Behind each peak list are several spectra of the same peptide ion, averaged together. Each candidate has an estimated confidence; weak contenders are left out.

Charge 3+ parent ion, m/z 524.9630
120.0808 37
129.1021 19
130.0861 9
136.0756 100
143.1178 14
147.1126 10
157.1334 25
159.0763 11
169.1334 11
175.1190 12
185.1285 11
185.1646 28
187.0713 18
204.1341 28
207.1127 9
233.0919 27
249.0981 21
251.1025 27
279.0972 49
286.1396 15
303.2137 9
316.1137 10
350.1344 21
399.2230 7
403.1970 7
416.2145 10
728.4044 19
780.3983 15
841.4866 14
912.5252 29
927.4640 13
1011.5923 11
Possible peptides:
- YDAVLVAIGRVPN(+0.98)GK (99%)
Modifications: deamidation on N13; Calculated monoisotopic mass: 1571.8671 Da; Intensity explained: 67%; From protein: Dihydrolipoyl dehydrogenase (lpdA, P0A9P0); Taxon: Escherichia coli; Order taken from the database: Y1-D2, V4-L5, G9-V11, P12-N13
Fragment ions: 129.10 = y1-18, 130.09 = y1-17, 136.08 = Y immonium, 147.11 = y1, 157.13 = int. AI-28, 159.08 = int. DA-28, 185.13 = int. AI, 187.07 = int. DA, 204.13 = y2, 251.10 = a2, 279.10 = b2, 286.14 = int. DAV, 350.13 = b3, 399.22 = int. DAVL, 416.21 = y4, 728.40 = y7, 841.49 = y8, 912.53 = y9, 1011.59 = y10

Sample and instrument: Derived from Escherichia coli. MS/MS fragmentation: HCD.